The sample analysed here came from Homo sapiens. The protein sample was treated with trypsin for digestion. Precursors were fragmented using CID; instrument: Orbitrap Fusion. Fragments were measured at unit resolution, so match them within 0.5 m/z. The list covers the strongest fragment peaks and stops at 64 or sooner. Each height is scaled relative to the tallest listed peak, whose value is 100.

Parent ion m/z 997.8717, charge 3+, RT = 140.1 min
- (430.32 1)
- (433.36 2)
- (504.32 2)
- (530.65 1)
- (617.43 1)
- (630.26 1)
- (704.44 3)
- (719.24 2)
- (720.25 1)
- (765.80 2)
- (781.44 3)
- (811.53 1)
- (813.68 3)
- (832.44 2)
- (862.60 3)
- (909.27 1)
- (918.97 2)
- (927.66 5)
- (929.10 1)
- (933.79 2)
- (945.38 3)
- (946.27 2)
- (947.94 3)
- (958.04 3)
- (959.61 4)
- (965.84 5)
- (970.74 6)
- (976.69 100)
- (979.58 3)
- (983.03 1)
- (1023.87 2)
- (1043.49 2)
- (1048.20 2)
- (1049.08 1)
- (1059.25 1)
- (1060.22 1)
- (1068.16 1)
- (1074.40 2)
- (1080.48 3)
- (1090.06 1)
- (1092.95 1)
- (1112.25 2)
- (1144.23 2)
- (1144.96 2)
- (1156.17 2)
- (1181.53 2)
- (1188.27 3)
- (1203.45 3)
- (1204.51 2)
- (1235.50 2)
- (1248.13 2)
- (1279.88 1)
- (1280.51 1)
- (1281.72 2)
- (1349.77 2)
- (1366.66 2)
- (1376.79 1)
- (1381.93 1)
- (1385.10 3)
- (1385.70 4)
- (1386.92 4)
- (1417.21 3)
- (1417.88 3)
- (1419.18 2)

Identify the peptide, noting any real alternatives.
(tmt)-AEAESM(ox)YQIK(tmt)YEELQSLAGK(tmt)
Confidence: secure
Runners-up: none

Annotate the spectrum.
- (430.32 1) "none"
- (433.36 2) "none"
- (504.32 2) "none"
- (530.65 1) "none"
- (617.43 1) "none"
- (630.26 1) "none"
- (704.44 3) "none"
- (719.24 2) "none"
- (720.25 1) "none"
- (765.80 2) "none"
- (781.44 3) "none"
- (811.53 1) "none"
- (813.68 3) "none"
- (832.44 2) "y6"
- (862.60 3) "y11 2+"
- (909.27 1) "none"
- (918.97 2) "none"
- (927.66 5) "none"
- (929.10 1) "none"
- (933.79 2) "none"
- (945.38 3) "y7"
- (946.27 2) "y7 isotope"
- (947.94 3) "none"
- (958.04 3) "none"
- (959.61 4) "b12 2+"
- (965.84 5) "none"
- (970.74 6) "none"
- (976.69 100) "none"
- (979.58 3) "none"
- (983.03 1) "none"
- (1023.87 2) "b13 2+"
- (1043.49 2) "none"
- (1048.20 2) "none"
- (1049.08 1) "none"
- (1059.25 1) "none"
- (1060.22 1) "none"
- (1068.16 1) "none"
- (1074.40 2) "none"
- (1080.48 3) "b14 2+"
- (1090.06 1) "none"
- (1092.95 1) "none"
- (1112.25 2) "none"
- (1144.23 2) "none"
- (1144.96 2) "none"
- (1156.17 2) "none"
- (1181.53 2) "y16 2+"
- (1188.27 3) "b16 2+"
- (1203.45 3) "y9"
- (1204.51 2) "y9 isotope"
- (1235.50 2) "b17-H2O 2+"
- (1248.13 2) "none"
- (1279.88 1) "none"
- (1280.51 1) "none"
- (1281.72 2) "none"
- (1349.77 2) "none"
- (1366.66 2) "none"
- (1376.79 1) "none"
- (1381.93 1) "none"
- (1385.10 3) "none"
- (1385.70 4) "none"
- (1386.92 4) "none"
- (1417.21 3) "none"
- (1417.88 3) "none"
- (1419.18 2) "none"